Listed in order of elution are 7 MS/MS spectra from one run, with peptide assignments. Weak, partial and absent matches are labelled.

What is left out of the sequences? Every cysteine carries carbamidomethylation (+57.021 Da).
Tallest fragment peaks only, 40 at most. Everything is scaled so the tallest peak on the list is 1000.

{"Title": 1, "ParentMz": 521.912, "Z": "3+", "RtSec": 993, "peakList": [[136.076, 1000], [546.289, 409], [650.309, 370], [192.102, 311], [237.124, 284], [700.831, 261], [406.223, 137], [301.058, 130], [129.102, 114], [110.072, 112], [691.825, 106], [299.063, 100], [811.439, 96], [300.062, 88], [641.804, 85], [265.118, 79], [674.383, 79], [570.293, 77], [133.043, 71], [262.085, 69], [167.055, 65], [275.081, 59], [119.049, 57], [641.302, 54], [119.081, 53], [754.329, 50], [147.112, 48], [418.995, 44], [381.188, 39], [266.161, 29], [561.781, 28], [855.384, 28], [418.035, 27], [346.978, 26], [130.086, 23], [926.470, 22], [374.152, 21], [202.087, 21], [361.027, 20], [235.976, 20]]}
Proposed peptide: YTCNVN[+0.9840]HKPSNTK, fairly high or YTCN[+0.9840]VNHKPSNTK, very low
The site of the modification is ambiguous.
What each peak is (first sequence): 147.112 (y1); 546.289 (y5); 674.383 (y6); 811.439 (y7); 406.223 (y7^2+); 926.470 (y8); 570.293 (y10^2+); 650.309 (y11^2+); 700.831 (y12^2+); 265.118 (b2); 129.102 (y1-H2O); 130.086 (y1-NH3); 561.781 (y10-NH3^2+); 641.302 (y11-H2O^2+); 691.825 (y12-H2O^2+); 237.124 (a2); 262.085 (int. TC); 266.161 (int. HK); 275.081 (int. CN); 381.188 (int. N[+0.9840]HK); 110.072 (imm H); 133.043 (imm C(cam)); 136.076 (imm Y); 641.804 (y11-H2O^2+ isotope)

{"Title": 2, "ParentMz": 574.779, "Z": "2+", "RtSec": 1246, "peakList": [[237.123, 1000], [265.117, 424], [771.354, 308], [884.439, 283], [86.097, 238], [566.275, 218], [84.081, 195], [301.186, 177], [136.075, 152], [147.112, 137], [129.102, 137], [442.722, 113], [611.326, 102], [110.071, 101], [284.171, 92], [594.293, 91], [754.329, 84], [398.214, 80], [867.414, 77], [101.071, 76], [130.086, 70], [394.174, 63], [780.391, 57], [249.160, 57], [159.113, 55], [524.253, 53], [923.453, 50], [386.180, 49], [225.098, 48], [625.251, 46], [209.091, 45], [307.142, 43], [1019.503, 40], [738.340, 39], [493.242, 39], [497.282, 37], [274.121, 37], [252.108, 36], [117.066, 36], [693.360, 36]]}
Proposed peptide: TYICNVNHK, high
What each peak is: 147.112 (y1); 284.171 (y2); 398.214 (y3); 497.282 (y4); 611.326 (y5); 771.354 (y6); 386.180 (y6^2+); 884.439 (y7); 442.722 (y7^2+); 524.253 (y8^2+); 265.117 (b2); 129.102 (y1-H2O); 130.086 (y1-NH3); 594.293 (y5-NH3); 754.329 (y6-NH3); 867.414 (y7-NH3); 237.123 (a2); 252.108 (int. NH); 274.121 (int. IC); 84.081 (imm K-NH3); 86.097 (imm L/I); 110.071 (imm H); 136.075 (imm Y)

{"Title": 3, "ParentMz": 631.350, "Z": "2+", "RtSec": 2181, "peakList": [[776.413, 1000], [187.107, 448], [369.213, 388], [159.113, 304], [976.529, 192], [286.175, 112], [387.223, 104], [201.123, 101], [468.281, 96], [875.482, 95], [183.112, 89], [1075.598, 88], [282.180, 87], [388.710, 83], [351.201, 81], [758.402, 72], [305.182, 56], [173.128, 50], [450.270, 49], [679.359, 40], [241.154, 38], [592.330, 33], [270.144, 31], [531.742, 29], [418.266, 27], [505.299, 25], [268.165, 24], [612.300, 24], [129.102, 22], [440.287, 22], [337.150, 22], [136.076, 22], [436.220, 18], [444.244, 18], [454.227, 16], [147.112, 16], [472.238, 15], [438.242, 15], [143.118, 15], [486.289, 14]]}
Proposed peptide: SVVTVPSSSLGTK, fairly high
What each peak is: 147.112 (y1); 305.182 (y3); 418.266 (y4); 505.299 (y5); 592.330 (y6); 679.359 (y7); 776.413 (y8); 388.710 (y8^2+); 875.482 (y9); 438.242 (y9^2+); 976.529 (y10); 1075.598 (y11); 187.107 (b2); 286.175 (b3); 387.223 (b4); 486.289 (b5); 129.102 (y1-H2O); 758.402 (y8-H2O); 268.165 (b3-H2O); 369.213 (b4-H2O); 468.281 (b5-H2O); 159.113 (a2); 173.128 (int. VT-CO); 183.112 (int. VT-H2O); 201.123 (int. VT); 472.238 (int. PSSSL)

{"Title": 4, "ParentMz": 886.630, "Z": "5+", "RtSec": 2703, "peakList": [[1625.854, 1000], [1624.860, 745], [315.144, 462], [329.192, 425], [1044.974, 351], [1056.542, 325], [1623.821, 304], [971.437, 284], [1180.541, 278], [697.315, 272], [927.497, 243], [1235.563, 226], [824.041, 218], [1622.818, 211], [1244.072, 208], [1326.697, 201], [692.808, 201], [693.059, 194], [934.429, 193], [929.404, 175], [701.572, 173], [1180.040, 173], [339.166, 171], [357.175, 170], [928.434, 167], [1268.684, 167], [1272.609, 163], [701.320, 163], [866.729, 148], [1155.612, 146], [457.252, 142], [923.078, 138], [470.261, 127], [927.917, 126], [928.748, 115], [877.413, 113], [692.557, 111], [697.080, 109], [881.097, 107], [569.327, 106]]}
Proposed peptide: [+43.0058]-FFLYSKLTVDKSRWQQGNVFSCSVMHEALHNHYTQK, low
What each peak is: 927.917 (y15^2+); 971.437 (y16^2+); 1044.974 (y17^2+); 1180.040 (y20^2+); 1244.072 (y21^2+); 934.429 (y23^3+); 1272.609 (y32^3+); 701.320 (b5); 1235.563 (y21-NH3^2+); 1180.541 (y20^2+ isotope)

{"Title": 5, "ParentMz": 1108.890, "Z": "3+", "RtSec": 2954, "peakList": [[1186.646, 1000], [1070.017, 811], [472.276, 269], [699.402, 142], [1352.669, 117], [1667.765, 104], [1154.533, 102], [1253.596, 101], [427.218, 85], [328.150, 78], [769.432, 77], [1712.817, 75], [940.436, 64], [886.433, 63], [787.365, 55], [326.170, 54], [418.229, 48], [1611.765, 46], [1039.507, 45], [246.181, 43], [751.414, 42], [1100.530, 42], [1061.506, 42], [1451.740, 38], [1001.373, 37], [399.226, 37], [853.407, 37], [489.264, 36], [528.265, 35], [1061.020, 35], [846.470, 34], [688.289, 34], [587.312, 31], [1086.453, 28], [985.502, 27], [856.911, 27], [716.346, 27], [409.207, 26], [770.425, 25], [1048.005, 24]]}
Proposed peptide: KPKDTLM[+15.9949]ISRTPEVTCVVVDVSHEDPEVK, fairly high
What each peak is: 246.181 (y2); 472.276 (y4); 716.346 (y6); 853.407 (y7); 940.436 (y8); 1039.507 (y9); 1154.533 (y10); 1253.596 (y11); 1352.669 (y12); 1451.740 (y13); 1611.765 (y14); 1712.817 (y15); 856.911 (y15^2+); 1070.017 (y19^2+); 1061.020 (y19-H2O^2+); 1061.506 (y19-NH3^2+); 326.170 (int. PEV); 328.150 (int. TPE); 427.218 (int. TPEV)

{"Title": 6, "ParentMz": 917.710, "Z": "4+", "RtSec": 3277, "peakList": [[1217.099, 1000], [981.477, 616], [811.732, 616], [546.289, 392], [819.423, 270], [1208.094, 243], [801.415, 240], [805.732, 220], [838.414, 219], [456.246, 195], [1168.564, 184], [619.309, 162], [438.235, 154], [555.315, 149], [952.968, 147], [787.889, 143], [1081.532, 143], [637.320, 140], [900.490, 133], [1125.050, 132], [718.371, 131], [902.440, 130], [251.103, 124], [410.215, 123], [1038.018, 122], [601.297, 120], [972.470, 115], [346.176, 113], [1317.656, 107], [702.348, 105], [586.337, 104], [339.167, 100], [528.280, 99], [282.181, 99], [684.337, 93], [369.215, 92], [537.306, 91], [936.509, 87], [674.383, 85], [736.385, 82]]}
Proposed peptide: [+42.0106]-SGLYSLSSVVTVPSSSLGTQTYICNVNHKPSNTK, fairly high
What each peak is: 546.289 (y5); 674.383 (y6); 787.889 (y13^2+); 838.414 (y14^2+); 902.440 (y15^2+); 952.968 (y16^2+); 981.477 (y17^2+); 1038.018 (y18^2+); 1081.532 (y19^2+); 1125.050 (y20^2+); 1168.564 (y21^2+); 1217.099 (y22^2+); 811.732 (y22^3+); 528.280 (y5-H2O); 972.470 (y17-H2O^2+); 1208.094 (y22-H2O^2+); 251.103 (int. YS)

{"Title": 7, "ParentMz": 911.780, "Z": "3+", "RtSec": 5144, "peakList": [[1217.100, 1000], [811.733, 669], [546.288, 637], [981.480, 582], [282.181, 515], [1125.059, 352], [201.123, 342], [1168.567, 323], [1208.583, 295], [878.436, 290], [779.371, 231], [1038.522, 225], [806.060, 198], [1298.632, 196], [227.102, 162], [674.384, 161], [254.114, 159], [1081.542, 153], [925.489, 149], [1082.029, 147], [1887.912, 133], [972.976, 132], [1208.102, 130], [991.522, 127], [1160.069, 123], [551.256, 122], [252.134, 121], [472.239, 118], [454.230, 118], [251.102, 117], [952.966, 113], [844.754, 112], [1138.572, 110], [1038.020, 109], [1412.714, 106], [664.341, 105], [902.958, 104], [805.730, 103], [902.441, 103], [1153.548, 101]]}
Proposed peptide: VTVPSSSLGTQTYICNVNHKPSNTK via the M+1 peak, fairly high
What each peak is: 546.288 (y5); 674.384 (y6); 925.489 (y8); 1298.632 (y11); 902.441 (y15^2+); 952.966 (y16^2+); 981.480 (y17^2+); 1038.020 (y18^2+); 1081.542 (y19^2+); 1125.059 (y20^2+); 1168.567 (y21^2+); 1217.100 (y22^2+); 811.733 (y22^3+); 844.754 (y23^3+); 878.436 (y24^3+); 201.123 (b2); 779.371 (y13-NH3^2+); 1887.912 (y16-NH3); 972.976 (y17-NH3^2+); 1160.069 (y21-NH3^2+); 1208.102 (y22-H2O^2+); 1208.583 (y22-NH3^2+); 282.181 (b3-H2O); 472.239 (int. PSSSL); 1038.522 (y18^2+ isotope)

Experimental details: The sample was prepared from Homo sapiens. Sample conditions: material: serum antibodies; clinical group: pemphigus; extract: desmoglein affinity column unbound fraction; method: LC-MS/MS, Q Exactive Plus. Fragmentation technique: HCD.